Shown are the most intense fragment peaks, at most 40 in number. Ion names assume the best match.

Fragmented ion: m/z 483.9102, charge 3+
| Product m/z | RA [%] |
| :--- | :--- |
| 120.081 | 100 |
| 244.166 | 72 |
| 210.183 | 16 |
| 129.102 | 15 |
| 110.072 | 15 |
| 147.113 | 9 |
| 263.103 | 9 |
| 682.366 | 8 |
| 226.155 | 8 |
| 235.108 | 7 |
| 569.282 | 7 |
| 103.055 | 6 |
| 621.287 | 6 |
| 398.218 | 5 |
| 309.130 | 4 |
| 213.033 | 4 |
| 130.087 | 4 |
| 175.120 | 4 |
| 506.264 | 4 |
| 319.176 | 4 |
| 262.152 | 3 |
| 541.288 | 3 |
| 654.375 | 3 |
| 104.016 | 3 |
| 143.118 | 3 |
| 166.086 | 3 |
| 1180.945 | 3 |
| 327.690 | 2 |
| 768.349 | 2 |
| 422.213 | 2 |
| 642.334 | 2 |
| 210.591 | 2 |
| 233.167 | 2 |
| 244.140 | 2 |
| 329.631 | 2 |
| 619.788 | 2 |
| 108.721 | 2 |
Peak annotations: 147.11 y1; 244.17 y2; 506.26 y4; 621.29 y5; 768.35 y6; 398.22 b3; 569.28 b5; 682.37 b6; 129.10 y1-H2O; 130.09 y1-NH3; 226.16 y2-H2O; 233.17 a2; 541.29 a5; 654.38 a6; 235.11 internal FD-CO; 263.10 internal FD; 309.13 internal HGN; 422.21 internal LHGN; 110.07 immonium H; 120.08 immonium F
Suggested sequence: FLHGNLFDFDPK
Confidence: 99%
Mods: none; Molecular formula: C70H96N16O18; Precursor mass error: -0.1 ppm; Intensity explained: 82%; Taxon: Bacillus subtilis; Order not shown by the fragments: F1-H3, G4-N5, F9-D10

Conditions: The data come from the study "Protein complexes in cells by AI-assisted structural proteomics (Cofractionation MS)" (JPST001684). Sample from Bacillus subtilis subsp. subtilis str. 168. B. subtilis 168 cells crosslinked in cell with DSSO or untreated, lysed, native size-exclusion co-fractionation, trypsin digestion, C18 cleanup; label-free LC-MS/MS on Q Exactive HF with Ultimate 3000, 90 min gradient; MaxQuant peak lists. Sample details: strain: 168. Protease: trypsin.